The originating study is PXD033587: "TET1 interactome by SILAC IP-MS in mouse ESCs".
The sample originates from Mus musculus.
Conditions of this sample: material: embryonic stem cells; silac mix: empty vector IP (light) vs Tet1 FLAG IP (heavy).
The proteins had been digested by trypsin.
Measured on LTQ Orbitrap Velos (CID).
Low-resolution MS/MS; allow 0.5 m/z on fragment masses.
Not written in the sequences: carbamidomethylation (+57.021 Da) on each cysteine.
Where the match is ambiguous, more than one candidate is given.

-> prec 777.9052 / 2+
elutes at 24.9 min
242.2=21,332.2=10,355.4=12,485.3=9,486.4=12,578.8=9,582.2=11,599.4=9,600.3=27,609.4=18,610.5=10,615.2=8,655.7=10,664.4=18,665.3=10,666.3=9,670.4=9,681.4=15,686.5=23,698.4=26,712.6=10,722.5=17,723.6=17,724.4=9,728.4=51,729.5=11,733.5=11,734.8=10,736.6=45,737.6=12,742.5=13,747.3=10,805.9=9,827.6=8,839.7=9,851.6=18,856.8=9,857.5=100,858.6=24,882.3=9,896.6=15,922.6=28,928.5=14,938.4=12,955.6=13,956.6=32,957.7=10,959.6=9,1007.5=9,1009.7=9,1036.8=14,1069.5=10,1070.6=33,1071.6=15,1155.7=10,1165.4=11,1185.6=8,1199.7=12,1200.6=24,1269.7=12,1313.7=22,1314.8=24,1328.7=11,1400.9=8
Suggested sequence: LLEENVEQNMIGR[Label:13C(6)15N(4)]
Estimated confidence: firm, 99%
Could also be: none
Elemental formula: C58[13C]6H109N15[15N]4O23S
Precursor error: +13.6 ppm
Matched intensity: 50%
Cleavages seen: 10 of 12
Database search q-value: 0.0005
Protein's organism: Mus musculus
Measured neutral mass: 1553.796 Da
Stretches of unproven order: G12-R13
Identified fragments: 242.2 = y(2) +GR[Label:13C(6)15N(4)] | 355.4 = y(3) +I | 486.4 = y(4) +M | 728.4 = y(6) +QN | 857.5 = y(7) +E | 956.6 = y(8) +V | 1070.6 = y(9) +N | 1199.7 = y(10) +E | 1328.7 = y(11) +E | 485.3 = b(4) | 599.4 = b(5) +N | 698.4 = b(6) +V | 827.6 = b(7) +E | 955.6 = b(8) +Q | 1069.5 = b(9) +N | 1200.6 = b(10) +M | 1313.7 = b(11) +I | 681.4 = b(6)-NH3 | 600.3 = y(5) or y(10)++ | 938.4 = b(8)-NH3 or y(8)-H2O | 729.5 = y(6) iso1 | 858.6 = y(7) iso1 | 957.7 = y(8) iso1 | 1071.6 = y(9) iso1